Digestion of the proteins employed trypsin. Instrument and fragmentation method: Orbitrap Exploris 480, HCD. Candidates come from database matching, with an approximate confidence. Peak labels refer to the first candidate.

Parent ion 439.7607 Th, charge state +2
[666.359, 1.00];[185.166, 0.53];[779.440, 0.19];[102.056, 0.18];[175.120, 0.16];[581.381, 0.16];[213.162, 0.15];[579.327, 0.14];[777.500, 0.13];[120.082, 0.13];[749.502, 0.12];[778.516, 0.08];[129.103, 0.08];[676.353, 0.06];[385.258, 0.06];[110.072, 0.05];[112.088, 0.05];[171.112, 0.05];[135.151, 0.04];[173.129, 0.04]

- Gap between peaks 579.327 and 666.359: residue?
  Observed difference: 87.032. Matching residue: serine (S). Residue mass: 87.032.

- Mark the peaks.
  - y1 +R, 175.120
- y5, 579.327
- y6 +S, 666.359
- y7 +L, 779.440
- b2 +VL, 213.162
- a2, 185.166
- immonium R-NH3, 112.088
- immonium F, 120.082

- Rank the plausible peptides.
  VLSGFTVR
Posterior probability: 99%
Other candidates: none

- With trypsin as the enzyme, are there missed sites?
  No missed sites.

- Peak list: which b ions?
  b2.

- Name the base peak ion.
  Peak at m/z 666.359, assigned y6: the last 6 residues (SGFTVR), charge 1+.